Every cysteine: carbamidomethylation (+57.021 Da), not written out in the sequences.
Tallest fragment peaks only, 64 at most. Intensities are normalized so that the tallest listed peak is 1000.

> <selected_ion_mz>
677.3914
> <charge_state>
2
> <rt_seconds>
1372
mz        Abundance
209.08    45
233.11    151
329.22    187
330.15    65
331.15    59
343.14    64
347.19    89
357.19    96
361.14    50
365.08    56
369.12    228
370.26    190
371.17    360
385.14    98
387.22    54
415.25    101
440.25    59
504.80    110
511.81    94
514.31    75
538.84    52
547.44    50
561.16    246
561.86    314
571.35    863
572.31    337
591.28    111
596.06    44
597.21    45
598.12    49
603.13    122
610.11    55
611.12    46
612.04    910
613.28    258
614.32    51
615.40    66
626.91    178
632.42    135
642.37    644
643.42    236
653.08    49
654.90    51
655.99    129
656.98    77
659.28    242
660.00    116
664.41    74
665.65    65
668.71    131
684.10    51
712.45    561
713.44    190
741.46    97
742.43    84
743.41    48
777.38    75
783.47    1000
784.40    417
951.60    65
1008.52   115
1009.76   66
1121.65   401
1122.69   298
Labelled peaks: 233.11 = y2; 571.35 = y6; 642.37 = y7; 741.46 = y8; 514.31 = b4; 712.45 = b6; 783.47 = b7; 951.60 = b9; 1008.52 = b10; 504.80 = b10 2+; 1121.65 = b11; 612.04 = b12 2+; 329.22 = y3-NH3; 668.71 = prec-H2O 2+; 572.31 = y6 isotope; 643.42 = y7 isotope; 713.44 = b6 isotope; 784.40 = b7 isotope; 1122.69 = b11 isotope
Proposed sequence: REDLVVAPAGITL - 99%
PTMs: none
Calculated monoisotopic mass: 1352.7664 Da
Precursor mass error: +1.4 ppm
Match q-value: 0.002
Precursor neutral mass: 1352.768 Da
Peptide ends: one end was not made by the enzyme

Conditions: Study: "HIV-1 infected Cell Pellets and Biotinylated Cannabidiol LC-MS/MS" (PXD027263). The sample analysed here came from Homo sapiens. The sample: strain: U1 (HIV-1 infected promonocytic cell line); material: cell lysate, monocytes; treatment: D-biotin (control bait); extract: streptavidin pull-down, low salt wash (TNE50 + 0.1% NP40). The digest was prepared with trypsin. Instrument and fragmentation method: Orbitrap Fusion, CID. Fragment masses are of low resolution, good to about 0.5 m/z.